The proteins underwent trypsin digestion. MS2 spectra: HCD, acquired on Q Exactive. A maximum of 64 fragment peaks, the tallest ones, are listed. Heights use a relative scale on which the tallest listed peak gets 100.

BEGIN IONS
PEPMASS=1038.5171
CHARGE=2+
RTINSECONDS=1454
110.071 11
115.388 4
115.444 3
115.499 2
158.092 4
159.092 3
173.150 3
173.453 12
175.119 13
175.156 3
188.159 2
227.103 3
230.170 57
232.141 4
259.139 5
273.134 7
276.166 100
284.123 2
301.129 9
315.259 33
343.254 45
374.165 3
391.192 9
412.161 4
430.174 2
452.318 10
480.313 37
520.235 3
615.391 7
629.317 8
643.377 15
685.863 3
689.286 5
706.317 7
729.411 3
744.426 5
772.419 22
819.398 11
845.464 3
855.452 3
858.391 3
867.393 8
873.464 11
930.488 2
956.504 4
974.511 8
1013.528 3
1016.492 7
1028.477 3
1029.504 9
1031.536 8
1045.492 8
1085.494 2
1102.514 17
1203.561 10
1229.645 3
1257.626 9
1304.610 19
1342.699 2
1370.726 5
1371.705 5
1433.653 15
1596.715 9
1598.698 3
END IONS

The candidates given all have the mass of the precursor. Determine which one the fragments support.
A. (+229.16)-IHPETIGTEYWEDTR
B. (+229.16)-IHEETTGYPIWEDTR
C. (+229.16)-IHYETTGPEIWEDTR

C; (+229.16)-IHYETTGPEIWEDTR. Matched b and y ion counts: 11 for A, 14 for B and 23 for C.

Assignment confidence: confident
Peaks accounted for: 276.166 -> y2; 230.170 -> whole tag; 343.254 -> b1; 480.313 -> b2; 315.259 -> a1; 772.419 -> b4; 1304.610 -> y11; 1102.514 -> y9; 1433.653 -> y12; 643.377 -> b3; 175.119 -> y1; 110.071 -> immonium H; 819.398 -> y6; 873.464 -> b5; 452.318 -> a2; 1203.561 -> y10; 301.129 -> internal-HY; 1596.715 -> y13; 1257.626 -> b9; 1029.504 -> precursor-H2O++; 391.192 -> y3; 1031.536 -> b7; 629.317 -> b9++; 1045.492 -> y8; 974.511 -> b6; 867.393 -> y14++; 273.134 -> internal-HY-CO; 706.317 -> y5; 744.426 -> a4; 689.286 -> y5-NH3; 259.139 -> y2-NH3; 412.161 -> internal-HYE-H2O; 956.504 -> b6-H2O; 158.092 -> y1-NH3; 520.235 -> y4; 685.863 -> b10++; 159.092 -> immonium W; 374.165 -> y3-NH3; 855.452 -> b5-H2O; 227.103 -> internal-PE; 858.391 -> y14-H2O++; 1013.528 -> b7-H2O; 430.174 -> internal-HYE; 1085.494 -> y9-NH3; 284.123 -> internal-GPE